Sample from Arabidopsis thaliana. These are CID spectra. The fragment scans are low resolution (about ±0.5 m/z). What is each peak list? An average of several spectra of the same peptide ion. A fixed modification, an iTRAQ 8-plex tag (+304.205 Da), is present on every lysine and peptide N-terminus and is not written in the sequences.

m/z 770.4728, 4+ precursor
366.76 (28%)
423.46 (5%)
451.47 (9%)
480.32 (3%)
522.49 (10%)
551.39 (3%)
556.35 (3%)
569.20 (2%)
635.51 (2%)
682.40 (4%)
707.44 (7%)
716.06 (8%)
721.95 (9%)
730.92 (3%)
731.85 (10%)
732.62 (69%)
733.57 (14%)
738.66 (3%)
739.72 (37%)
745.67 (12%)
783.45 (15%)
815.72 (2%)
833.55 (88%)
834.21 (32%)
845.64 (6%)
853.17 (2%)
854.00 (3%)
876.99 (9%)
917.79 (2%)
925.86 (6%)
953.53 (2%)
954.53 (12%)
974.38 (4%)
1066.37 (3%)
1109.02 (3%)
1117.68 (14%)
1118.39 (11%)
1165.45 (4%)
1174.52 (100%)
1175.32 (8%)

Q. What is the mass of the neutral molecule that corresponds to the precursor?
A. (m/z − 1.00728) × 4 = 3077.862 Da.

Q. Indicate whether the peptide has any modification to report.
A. No, there is none to report.

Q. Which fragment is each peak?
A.
366.76	y4²⁺
423.46	y5²⁺
451.47	y1
522.49	y2
551.39	b2
635.51	y3
707.44	y11²⁺
716.06	y15³⁺
732.62	y4
733.57	y4 iso1
833.55	b10²⁺
845.64	y5
974.38	b13²⁺
1117.68	b16²⁺
1165.45	b17-H2O²⁺
1174.52	b17²⁺

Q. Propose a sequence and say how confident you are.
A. VFQVVGDALKPALDTALPIAK
Estimated probability: 99%

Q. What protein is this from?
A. Calcium sensing receptor, chloroplastic (CAS, Q9FN48), residues 94 to 114.

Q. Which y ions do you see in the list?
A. y1, y2, y3, y4, y5, y11 and y15.

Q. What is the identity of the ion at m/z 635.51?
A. The signal at m/z 635.51 is annotated y3: the last 3 residues (IAK), charge 1+.

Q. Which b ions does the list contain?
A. b2, b10, b13, b16 and b17.